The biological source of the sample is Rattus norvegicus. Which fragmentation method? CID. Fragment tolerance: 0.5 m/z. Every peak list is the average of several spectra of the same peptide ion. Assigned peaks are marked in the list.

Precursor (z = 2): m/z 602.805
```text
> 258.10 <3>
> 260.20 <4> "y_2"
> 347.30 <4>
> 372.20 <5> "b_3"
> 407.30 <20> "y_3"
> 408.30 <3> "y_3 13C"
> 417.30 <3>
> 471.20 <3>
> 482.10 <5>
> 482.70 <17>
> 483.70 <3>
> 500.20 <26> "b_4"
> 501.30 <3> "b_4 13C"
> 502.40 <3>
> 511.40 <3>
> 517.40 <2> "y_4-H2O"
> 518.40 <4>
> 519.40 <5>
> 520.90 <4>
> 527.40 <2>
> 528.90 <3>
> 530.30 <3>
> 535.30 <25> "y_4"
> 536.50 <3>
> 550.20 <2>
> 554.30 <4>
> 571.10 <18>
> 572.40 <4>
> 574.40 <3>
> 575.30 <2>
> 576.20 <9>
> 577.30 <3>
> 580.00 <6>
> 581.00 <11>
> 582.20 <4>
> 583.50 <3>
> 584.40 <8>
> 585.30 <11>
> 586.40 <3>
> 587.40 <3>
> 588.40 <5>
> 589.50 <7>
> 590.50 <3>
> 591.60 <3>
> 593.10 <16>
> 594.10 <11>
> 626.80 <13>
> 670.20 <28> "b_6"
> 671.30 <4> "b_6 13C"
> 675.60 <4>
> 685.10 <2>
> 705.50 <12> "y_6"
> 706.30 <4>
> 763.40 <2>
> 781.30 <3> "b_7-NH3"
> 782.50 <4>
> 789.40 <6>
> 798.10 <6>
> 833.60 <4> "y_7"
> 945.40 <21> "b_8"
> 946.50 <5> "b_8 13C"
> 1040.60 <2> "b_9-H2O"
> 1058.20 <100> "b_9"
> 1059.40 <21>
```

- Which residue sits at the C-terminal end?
  Lysine, K.

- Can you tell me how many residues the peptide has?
  Length: 10 residues.

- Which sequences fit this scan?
  Q[-17.0265]MEQVAQFLK
Posterior probability: 0.99

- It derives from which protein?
  Transgelin (Tagln, P31232), residues 90 to 99.

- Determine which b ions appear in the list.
  b3, b4, b6, b8 and b9.